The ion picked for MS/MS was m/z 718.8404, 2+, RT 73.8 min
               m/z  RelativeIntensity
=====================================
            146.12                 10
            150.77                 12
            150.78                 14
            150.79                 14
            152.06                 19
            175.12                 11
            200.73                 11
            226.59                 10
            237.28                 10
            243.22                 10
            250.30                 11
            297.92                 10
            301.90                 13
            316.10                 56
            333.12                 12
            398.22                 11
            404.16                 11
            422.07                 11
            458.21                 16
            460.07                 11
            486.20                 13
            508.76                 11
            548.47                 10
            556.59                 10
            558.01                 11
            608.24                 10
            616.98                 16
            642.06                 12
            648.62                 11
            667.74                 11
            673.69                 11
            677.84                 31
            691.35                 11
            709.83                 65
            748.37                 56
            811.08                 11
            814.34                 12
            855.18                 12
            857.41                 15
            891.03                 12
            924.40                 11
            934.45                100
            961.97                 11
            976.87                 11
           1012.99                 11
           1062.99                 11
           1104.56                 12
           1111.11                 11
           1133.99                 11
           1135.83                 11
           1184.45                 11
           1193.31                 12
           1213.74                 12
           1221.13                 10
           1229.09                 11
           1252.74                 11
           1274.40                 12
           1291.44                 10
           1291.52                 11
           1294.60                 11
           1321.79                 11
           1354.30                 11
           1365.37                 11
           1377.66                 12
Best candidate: QGM[Oxidation]AVWGGPNFTR
Estimated probability: 0.99
Mods: oxidation on M3; Calculated monoisotopic mass: 1435.6667 Da; Precursor mass error: -0.3 ppm; Share of listed intensity explained: 35%; Cleavages seen: 6 of 12; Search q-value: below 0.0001; Protein match: Eukaryotic translation initiation factor 3 subunit B (CHLRE_03g190100v5, A8IRV6); Residues: 241-253; Protein's organism: Chlamydomonas reinhardtii; Residues whose order the peaks leave open: Q1-M3, G8-T12
Interpreted peaks:
175.12	y1+
316.10	b3-NH3+
333.12	b3+
404.16	b4+
486.20	b5-NH3+
691.35	y6+
709.83	precursor-H2O++
748.37	y7+
934.45	y8+
1104.56	y10+

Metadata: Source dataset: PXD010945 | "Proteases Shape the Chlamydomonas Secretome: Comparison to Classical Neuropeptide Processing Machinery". Sample: Chlamydomonas reinhardtii. Recorded for this sample: material: soluble secretome of mating gametes; extract: SDS-PAGE gel slice, tryptic digest. Digestion enzyme: trypsin. The mass spectrometer was Orbitrap Fusion.